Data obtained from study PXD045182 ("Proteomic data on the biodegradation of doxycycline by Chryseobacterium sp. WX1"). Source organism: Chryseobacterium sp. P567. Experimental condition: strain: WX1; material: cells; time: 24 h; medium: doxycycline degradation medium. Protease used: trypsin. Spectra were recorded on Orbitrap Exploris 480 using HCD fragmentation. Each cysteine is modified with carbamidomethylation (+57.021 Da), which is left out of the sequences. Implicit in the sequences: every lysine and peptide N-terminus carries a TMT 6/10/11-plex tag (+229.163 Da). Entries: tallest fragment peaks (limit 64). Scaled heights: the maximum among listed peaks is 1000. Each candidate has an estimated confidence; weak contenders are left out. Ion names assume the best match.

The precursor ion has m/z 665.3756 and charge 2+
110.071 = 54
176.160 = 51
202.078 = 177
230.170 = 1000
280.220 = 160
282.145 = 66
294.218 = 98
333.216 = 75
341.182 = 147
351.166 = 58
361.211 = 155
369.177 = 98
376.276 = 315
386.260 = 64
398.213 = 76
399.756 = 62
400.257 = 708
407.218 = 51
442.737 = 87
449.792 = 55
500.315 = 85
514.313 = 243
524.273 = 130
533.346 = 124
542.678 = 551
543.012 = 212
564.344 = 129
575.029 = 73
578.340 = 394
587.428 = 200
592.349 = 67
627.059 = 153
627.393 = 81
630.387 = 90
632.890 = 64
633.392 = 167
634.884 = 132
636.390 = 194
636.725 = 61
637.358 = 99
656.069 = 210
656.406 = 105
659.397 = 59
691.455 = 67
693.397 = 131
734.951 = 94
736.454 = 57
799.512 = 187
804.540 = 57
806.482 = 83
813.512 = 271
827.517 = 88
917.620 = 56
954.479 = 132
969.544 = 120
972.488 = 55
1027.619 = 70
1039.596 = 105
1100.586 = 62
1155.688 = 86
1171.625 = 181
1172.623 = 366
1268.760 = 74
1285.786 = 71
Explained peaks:
y1	376.276
y3	592.349
y4	693.397
y5	806.482
y6	969.544
b1	361.211
b2	524.273
b3	637.358
b6	954.479
a1	333.216
tag ion	230.170
Best candidate: MYLTTDK
Assignment confidence: 90%
Calculated mass: 1328.7416 Da
Precursor mass error: -3.7 ppm
Matched intensity: 24%
Cleavages seen: 5 of 6
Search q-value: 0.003
Order not shown by the fragments: T5-D6